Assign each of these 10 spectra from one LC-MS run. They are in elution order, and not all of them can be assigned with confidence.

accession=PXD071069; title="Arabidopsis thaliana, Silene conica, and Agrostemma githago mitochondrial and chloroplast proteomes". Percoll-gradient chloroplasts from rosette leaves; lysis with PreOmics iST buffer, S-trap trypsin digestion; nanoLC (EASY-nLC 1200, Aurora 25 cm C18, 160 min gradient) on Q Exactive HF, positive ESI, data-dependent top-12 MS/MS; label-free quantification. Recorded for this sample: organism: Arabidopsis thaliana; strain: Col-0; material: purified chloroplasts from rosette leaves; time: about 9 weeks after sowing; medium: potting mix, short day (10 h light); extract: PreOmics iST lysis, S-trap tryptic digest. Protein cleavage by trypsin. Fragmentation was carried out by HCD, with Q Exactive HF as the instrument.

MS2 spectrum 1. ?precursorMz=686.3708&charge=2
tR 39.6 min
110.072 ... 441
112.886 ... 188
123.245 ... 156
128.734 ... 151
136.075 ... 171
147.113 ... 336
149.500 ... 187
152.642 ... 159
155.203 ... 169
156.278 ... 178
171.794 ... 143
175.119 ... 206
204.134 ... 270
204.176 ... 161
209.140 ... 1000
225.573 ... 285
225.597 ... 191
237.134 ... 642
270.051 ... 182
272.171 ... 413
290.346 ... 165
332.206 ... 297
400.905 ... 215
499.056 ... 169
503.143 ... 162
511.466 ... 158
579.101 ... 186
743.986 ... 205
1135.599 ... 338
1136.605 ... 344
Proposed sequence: HVIGEKDEFIGK
ID confidence: probable, 90%
Peak assignments: 110.072 [immonium H]; 147.113 [y(1)]; 204.134 [y(2)]; 209.140 [a(2)]; 237.134 [b(2)]; 332.206 [b(3)-H2O]; 1135.599 [y(10)]; 1136.605 [y(10) 13C]

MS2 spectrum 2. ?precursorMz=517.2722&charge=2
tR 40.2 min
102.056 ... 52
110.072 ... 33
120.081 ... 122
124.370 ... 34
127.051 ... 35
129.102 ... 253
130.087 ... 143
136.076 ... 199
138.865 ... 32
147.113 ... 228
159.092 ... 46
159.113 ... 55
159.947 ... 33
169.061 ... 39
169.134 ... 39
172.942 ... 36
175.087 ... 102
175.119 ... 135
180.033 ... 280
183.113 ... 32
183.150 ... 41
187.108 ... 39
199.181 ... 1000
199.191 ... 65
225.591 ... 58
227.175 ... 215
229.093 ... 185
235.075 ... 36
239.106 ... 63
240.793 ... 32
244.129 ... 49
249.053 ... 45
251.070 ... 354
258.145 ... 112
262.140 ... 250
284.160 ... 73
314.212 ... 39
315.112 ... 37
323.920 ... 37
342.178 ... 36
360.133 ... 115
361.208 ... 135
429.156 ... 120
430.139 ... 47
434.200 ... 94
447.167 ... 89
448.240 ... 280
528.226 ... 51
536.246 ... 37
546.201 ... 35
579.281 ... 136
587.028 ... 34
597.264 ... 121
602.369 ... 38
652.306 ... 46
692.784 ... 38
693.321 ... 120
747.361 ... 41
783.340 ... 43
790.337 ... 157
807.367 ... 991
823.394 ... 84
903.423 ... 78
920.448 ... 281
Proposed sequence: LLNNMSVDK
ID confidence: confident, 99%
Peak assignments: 129.102 [y(1)-H2O]; 130.087 [y(1)-NH3]; 147.113 [y(1)]; 159.113 [int. SV-CO]; 187.108 [int. SV]; 199.181 [a(2)]; 227.175 [b(2)]; 229.093 [int. NN]; 244.129 [y(2)-H2O]; 262.140 [y(2)]; 342.178 [int. LNN]; 360.133 [int. NNM]; 361.208 [y(3)]; 447.167 [int. NNMS]; 448.240 [y(4)]; 579.281 [y(5)]; 693.321 [y(6)]; 790.337 [y(7)-NH3]; 807.367 [y(7)]; 903.423 [y(8)-NH3]; 920.448 [y(8)]

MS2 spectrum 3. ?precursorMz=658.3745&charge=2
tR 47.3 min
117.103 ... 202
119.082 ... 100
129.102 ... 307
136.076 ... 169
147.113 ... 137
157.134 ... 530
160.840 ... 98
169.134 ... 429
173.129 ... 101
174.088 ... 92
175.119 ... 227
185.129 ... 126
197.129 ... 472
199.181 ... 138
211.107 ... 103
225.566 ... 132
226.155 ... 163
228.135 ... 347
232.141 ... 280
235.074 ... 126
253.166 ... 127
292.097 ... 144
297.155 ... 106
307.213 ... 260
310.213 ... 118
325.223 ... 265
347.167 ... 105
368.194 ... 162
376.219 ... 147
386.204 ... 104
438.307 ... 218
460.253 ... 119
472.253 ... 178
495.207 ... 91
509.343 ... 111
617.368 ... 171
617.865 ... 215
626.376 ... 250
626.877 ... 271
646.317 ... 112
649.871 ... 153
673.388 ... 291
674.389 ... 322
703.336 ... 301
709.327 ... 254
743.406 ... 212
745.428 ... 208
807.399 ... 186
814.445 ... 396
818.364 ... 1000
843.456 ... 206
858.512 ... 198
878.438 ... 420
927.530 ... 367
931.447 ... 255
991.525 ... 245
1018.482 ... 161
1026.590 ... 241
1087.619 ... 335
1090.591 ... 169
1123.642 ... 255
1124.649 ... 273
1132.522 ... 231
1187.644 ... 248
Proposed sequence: KPVIAGDTLVM[+15.9949]R
ID confidence: confident, 99%
Peak assignments: 175.119 [y(1)]; 226.155 [b(2)]; 307.213 [b(3)-H2O]; 325.223 [b(3)]; 438.307 [b(4)]; 509.343 [b(5)]; 626.376 [parent-CH4SO²⁺]; 626.877 [parent-CH4SO²⁺ 13C]; 743.406 [y(7)-CH4SO]; 807.399 [y(7)]; 814.445 [y(8)-CH4SO]; 878.438 [y(8)]; 927.530 [y(9)-CH4SO]; 991.525 [y(9)]; 1026.590 [y(10)-CH4SO]; 1090.591 [y(10)]; 1123.642 [y(11)-CH4SO]; 1124.649 [y(11)-CH4SO 13C]; 1187.644 [y(11)]
Probably mixed in: AINSLNGADLDGR (2+, m/z 658.33): 185.129 [b(2)]; 232.141 [y(2)]; 347.167 [y(3)]; 386.204 [b(4)]; 460.253 [y(4)]; 646.317 [y(6)]; 703.336 [y(7)]

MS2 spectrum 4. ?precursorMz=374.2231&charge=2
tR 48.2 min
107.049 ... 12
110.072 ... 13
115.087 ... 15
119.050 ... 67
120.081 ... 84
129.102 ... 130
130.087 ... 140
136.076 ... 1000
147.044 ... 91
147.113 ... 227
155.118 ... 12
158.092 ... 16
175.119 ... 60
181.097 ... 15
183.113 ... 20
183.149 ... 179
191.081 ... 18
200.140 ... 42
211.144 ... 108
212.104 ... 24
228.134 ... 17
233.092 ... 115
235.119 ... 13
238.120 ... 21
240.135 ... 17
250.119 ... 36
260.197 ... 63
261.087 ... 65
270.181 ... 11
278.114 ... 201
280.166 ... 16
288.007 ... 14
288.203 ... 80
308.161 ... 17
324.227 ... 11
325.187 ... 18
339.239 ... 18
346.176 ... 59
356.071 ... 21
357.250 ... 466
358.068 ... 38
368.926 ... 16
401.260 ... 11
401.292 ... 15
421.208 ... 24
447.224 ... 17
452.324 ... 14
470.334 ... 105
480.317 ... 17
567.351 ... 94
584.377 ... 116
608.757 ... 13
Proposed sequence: YGGLLPK
ID confidence: possible, 50%
Close rivals: YGGLPLK (unlikely, 35%)
Two adjacent residues could be the other way round.
Peak assignments for the leading candidate: 129.102 [y(1)-H2O]; 130.087 [y(1)-NH3]; 136.076 [immonium Y]; 147.113 [y(1)]; 183.149 [int. LP-CO]; 211.144 [int. LP]; 228.134 [int. GGL]; 250.119 [a(3)]; 278.114 [b(3)]; 324.227 [int. LLP]; 339.239 [y(3)-H2O]; 357.250 [y(3)]; 452.324 [y(4)-H2O]; 470.334 [y(4)]; 567.351 [y(6)-NH3]; 584.377 [y(6)]

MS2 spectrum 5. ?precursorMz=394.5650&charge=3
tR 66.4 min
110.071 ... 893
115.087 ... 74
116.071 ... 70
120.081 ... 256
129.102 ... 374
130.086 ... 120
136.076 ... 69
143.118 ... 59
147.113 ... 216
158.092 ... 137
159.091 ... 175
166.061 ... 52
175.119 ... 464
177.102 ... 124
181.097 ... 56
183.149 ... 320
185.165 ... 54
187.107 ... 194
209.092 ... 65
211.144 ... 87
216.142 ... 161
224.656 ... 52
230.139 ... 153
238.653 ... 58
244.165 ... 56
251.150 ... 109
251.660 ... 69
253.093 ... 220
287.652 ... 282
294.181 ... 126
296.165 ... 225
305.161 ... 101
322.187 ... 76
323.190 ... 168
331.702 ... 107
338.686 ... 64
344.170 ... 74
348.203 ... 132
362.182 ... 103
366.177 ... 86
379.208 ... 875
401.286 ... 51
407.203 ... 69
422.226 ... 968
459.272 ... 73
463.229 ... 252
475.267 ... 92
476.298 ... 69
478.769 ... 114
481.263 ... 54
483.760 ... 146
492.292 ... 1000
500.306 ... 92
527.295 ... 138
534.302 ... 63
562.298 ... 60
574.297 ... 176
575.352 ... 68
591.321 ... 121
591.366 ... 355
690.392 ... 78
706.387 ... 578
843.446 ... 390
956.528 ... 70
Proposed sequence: KPLHDVLGFR
ID confidence: confident, 99%
Peak assignments: 110.071 [immonium H]; 120.081 [immonium F]; 158.092 [y(1)-NH3]; 175.119 [y(1)]; 183.149 [int. PL-CO]; 211.144 [int. PL]; 230.139 [b(4)-NH3²⁺]; 238.653 [b(4)²⁺]; 251.150 [int. LH]; 253.093 [int. HD]; 287.652 [b(5)-NH3²⁺]; 296.165 [b(5)²⁺]; 305.161 [y(2)-NH3]; 322.187 [y(2)]; 348.203 [int. PLH]; 362.182 [y(3)-NH3]; 366.177 [int. LHD]; 379.208 [y(3)]; 422.226 [y(7)²⁺]; 459.272 [b(4)-NH3]; 463.229 [int. PLHD]; 475.267 [y(4)-NH3]; 476.298 [b(4)]; 478.769 [y(8)²⁺]; 492.292 [y(4)]; 527.295 [y(9)²⁺]; 562.298 [int. PLHDV]; 574.297 [b(5)-NH3]; 591.321 [b(5)]; 591.366 [y(5)]; 690.392 [b(6)]; 706.387 [y(6)]; 843.446 [y(7)]; 956.528 [y(8)]

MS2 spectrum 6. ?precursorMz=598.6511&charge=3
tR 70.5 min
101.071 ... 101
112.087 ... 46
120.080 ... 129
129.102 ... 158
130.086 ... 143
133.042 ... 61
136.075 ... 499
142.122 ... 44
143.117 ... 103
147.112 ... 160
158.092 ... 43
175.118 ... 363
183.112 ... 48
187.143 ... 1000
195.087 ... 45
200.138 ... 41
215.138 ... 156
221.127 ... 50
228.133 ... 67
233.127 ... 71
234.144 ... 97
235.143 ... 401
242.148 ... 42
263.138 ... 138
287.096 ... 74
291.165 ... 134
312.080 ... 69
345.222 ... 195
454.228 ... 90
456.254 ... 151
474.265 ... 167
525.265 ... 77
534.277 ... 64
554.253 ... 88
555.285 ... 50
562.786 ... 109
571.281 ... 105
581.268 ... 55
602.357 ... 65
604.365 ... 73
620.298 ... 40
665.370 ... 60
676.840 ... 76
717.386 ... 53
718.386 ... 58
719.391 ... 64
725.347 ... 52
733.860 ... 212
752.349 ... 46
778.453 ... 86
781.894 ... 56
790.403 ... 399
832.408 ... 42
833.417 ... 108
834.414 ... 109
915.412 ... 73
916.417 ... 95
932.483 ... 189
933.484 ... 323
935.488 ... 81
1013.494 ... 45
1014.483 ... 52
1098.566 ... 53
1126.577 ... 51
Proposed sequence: TIINLDDRTQVAYGSK
ID confidence: confident, 99%
Peak assignments: 101.071 [immonium Q]; 112.087 [immonium R-NH3]; 129.102 [y(1)-H2O]; 130.086 [y(1)-NH3]; 136.075 [immonium Y]; 147.112 [y(1)]; 187.143 [a(2)]; 200.138 [int. IN-CO]; 215.138 [b(2)]; 228.133 [int. IN]; 234.144 [y(2)]; 263.138 [y(5)²⁺]; 291.165 [y(3)]; 454.228 [y(4)]; 525.265 [y(5)]; 562.786 [y(10)²⁺]; 620.298 [y(11)²⁺]; 676.840 [y(12)²⁺]; 725.347 [y(13)-NH3²⁺]; 733.860 [y(13)²⁺]; 781.894 [y(14)-NH3²⁺]; 790.403 [y(14)²⁺]

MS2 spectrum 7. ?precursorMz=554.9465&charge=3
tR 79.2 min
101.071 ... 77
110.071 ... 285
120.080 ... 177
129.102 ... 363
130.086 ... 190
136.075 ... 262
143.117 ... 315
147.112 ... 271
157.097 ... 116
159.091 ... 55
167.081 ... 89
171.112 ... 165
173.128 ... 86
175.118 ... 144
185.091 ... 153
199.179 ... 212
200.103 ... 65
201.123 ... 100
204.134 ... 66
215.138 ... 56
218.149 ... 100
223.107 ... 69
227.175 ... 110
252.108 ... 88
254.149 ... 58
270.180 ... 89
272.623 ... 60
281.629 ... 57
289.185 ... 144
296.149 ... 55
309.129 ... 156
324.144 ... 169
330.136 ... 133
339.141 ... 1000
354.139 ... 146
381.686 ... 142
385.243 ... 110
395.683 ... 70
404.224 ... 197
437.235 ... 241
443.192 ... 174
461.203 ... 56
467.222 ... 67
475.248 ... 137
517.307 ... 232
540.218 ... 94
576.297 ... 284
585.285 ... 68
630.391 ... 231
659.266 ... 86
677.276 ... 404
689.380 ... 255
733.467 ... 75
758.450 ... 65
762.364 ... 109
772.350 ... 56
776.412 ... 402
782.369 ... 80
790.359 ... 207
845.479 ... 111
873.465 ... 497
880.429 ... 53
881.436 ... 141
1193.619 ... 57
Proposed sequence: HWHTDIPSLTADAAK
ID confidence: confident, 99%
Peak assignments: 110.071 [immonium H]; 129.102 [y(1)-H2O]; 130.086 [y(1)-NH3]; 147.112 [y(1)]; 157.097 [int. PS-CO]; 159.091 [immonium W]; 167.081 [int. PS-H2O]; 185.091 [int. PS]; 201.123 [y(2)-NH3]; 215.138 [int. LT]; 218.149 [y(2)]; 272.623 [b(4)-H2O²⁺]; 281.629 [b(4)²⁺]; 289.185 [y(3)]; 296.149 [a(2)]; 324.144 [b(2)]; 330.136 [b(5)-H2O²⁺]; 339.141 [b(5)²⁺]; 354.139 [int. HTD]; 395.683 [b(6)²⁺]; 437.235 [y(9)²⁺]; 443.192 [b(3)-H2O]; 461.203 [b(3)]; 467.222 [int. HTDI]; 475.248 [y(5)]; 540.218 [int. WHTD]; 576.297 [y(6)]; 585.285 [int. PSLTAD]; 659.266 [b(5)-H2O]; 677.276 [b(5)]; 689.380 [y(7)]; 762.364 [a(6)]; 772.350 [b(6)-H2O]; 776.412 [y(8)]; 790.359 [b(6)]; 873.465 [y(9)]

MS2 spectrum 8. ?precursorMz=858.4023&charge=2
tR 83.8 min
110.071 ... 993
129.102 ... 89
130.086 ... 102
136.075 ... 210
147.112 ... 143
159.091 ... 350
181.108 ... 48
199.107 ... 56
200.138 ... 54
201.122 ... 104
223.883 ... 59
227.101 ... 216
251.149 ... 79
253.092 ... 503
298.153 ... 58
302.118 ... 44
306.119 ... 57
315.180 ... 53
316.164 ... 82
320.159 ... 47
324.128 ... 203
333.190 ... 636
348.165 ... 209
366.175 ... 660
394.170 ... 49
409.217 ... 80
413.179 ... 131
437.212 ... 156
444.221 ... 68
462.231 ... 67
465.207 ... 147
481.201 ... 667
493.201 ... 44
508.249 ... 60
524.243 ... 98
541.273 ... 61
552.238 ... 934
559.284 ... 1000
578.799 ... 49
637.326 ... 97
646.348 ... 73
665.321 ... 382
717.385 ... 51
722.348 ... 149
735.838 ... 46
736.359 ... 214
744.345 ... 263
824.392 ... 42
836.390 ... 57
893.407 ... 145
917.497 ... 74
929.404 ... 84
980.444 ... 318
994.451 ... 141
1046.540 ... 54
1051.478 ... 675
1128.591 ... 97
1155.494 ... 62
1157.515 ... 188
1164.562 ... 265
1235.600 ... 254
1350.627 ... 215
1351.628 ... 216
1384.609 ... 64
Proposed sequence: DLHDAIASGNYPEWK
ID confidence: confident, 99%
Peak assignments: 110.071 [immonium H]; 129.102 [y(1)-H2O]; 130.086 [y(1)-NH3]; 136.075 [immonium Y]; 147.112 [y(1)]; 159.091 [immonium W]; 199.107 [int. PE-CO]; 201.122 [a(2)]; 227.101 [int. PE]; 251.149 [int. LH]; 253.092 [int. HD]; 315.180 [y(2)-H2O]; 316.164 [y(2)-NH3]; 324.128 [int. HDA]; 333.190 [y(2)]; 348.165 [b(3)-H2O]; 366.175 [b(3)]; 413.179 [int. PEW]; 437.212 [int. LHDA]; 444.221 [y(3)-H2O]; 462.231 [y(3)]; 481.201 [b(4)]; 524.243 [a(5)]; 541.273 [y(4)-H2O]; 552.238 [b(5)]; 559.284 [y(4)]; 637.326 [a(6)]; 665.321 [b(6)]; 722.348 [y(5)]; 735.838 [y(13)-NH3²⁺]; 736.359 [b(7)]; 744.345 [y(13)²⁺]; 836.390 [y(6)]; 893.407 [y(7)]; 980.444 [y(8)]; 994.451 [b(10)]; 1051.478 [y(9)]; 1157.515 [b(11)]; 1164.562 [y(10)]; 1235.600 [y(11)]; 1350.627 [y(12)]; 1351.628 [y(12) 13C]

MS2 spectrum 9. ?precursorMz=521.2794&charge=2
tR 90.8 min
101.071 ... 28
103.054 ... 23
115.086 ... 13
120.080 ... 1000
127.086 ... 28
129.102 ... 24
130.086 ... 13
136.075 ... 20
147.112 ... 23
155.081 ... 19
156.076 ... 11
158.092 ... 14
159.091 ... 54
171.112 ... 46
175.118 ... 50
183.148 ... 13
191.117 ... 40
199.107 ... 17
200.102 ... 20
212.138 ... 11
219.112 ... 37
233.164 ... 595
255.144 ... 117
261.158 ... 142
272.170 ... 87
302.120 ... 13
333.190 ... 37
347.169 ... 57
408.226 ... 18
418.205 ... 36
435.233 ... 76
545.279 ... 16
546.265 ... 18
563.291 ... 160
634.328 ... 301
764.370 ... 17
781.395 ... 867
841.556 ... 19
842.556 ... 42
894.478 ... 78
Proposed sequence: FLFAQYPR
ID confidence: confident, 99%
Peak assignments: 101.071 [immonium Q]; 120.080 [immonium F]; 136.075 [immonium Y]; 158.092 [y(1)-NH3]; 175.118 [y(1)]; 191.117 [int. FA-CO]; 200.102 [int. AQ]; 219.112 [int. FA]; 233.164 [a(2)]; 255.144 [y(2)-NH3]; 261.158 [b(2)]; 272.170 [y(2)]; 347.169 [int. FAQ]; 408.226 [b(3)]; 418.205 [y(3)-NH3]; 435.233 [y(3)]; 545.279 [y(4)-H2O]; 546.265 [y(4)-NH3]; 563.291 [y(4)]; 634.328 [y(5)]; 764.370 [y(6)-NH3]; 781.395 [y(6)]; 894.478 [y(7)]

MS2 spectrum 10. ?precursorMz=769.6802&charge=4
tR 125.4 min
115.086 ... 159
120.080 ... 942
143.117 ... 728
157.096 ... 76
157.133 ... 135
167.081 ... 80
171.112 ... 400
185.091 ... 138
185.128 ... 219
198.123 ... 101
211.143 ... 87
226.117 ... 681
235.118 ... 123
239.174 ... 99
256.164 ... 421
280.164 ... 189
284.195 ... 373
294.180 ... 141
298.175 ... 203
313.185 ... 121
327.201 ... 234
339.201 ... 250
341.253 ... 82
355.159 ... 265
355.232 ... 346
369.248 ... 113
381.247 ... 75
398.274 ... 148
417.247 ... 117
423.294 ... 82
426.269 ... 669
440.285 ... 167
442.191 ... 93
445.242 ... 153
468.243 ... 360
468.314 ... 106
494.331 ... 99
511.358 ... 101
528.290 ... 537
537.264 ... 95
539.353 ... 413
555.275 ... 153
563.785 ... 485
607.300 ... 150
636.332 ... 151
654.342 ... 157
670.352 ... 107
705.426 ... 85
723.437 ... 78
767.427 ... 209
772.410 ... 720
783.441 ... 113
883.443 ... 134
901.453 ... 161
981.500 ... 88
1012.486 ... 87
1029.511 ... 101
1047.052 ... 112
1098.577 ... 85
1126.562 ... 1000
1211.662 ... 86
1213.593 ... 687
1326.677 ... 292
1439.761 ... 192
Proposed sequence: AVLAALPSIFPQIESVLLSPQEPFPHFK
ID confidence: confident, 99%
Peak assignments: 120.080 [immonium F]; 143.117 [a(2)]; 157.096 [int. PS-CO]; 157.133 [int. LA-CO]; 167.081 [int. PS-H2O]; 171.112 [b(2)]; 185.091 [int. PS]; 185.128 [int. LA]; 198.123 [int. PQ-CO]; 211.143 [int. LP]; 226.117 [int. PQ]; 235.118 [int. PH]; 256.164 [int. LAA]; 280.164 [int. LPS-H2O]; 284.195 [b(3)]; 294.180 [y(2)]; 298.175 [int. LPS]; 339.201 [int. PQI]; 355.159 [int. PQE]; 355.232 [b(4)]; 369.248 [int. LAAL]; 398.274 [a(5)]; 426.269 [b(5)]; 442.191 [int. SPQE]; 445.242 [int. PSIF]; 468.243 [int. PQIE]; 511.358 [a(6)]; 528.290 [y(4)]; 539.353 [b(6)]; 555.275 [y(9)-NH3²⁺]; 563.785 [y(9)²⁺]; 607.300 [y(10)²⁺]; 654.342 [int. PQIESV]; 670.352 [int. PSIFPQ]; 705.426 [b(8)-H2O]; 723.437 [b(8)]; 772.410 [y(6)]; 883.443 [y(7)-H2O]; 901.453 [y(7)]; 1012.486 [y(8)-NH3]; 1029.511 [y(8)]; 1047.052 [y(18)²⁺]; 1126.562 [y(9)]; 1213.593 [y(10)]; 1326.677 [y(11)]; 1439.761 [y(12)]